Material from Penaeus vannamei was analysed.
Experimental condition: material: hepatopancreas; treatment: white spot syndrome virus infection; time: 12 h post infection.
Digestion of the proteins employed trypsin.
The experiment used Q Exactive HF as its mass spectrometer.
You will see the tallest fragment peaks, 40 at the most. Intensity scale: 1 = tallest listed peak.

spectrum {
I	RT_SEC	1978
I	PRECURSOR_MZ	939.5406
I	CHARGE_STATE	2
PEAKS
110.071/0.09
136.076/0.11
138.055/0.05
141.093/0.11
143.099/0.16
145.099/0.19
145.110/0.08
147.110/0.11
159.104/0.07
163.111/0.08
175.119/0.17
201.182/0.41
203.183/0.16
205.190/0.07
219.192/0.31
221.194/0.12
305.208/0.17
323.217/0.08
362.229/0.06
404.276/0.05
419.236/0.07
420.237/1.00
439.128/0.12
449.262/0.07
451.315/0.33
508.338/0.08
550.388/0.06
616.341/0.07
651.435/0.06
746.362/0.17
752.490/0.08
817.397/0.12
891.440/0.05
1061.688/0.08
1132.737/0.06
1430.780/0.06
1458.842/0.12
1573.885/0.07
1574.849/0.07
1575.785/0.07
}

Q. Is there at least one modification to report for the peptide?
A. Yes, this peptide carries an iTRAQ 8-plex tag on the N-terminus and an iTRAQ 8-plex tag on K12.

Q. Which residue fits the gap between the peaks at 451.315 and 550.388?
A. Measured gap 99.073 versus residue mass 99.068: a match to valine (V).

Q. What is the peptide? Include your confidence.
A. {"[+304.2054]-DPNDAPIVTTVK[+304.2054]": "confident, 99%"}

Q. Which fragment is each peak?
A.
y1	451.315
y2	550.388
y3	651.435
y4	752.490
y7	1061.688
y8	1132.737
y11	1458.842
b1	420.237
b4	746.362
b5	817.397

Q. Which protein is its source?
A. Calcium-activated chloride channel regulator-1-like protein (A0A7U3TPT3), residues 618 to 629 (shared; other genes: 1).

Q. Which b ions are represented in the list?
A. b1, b4 and b5.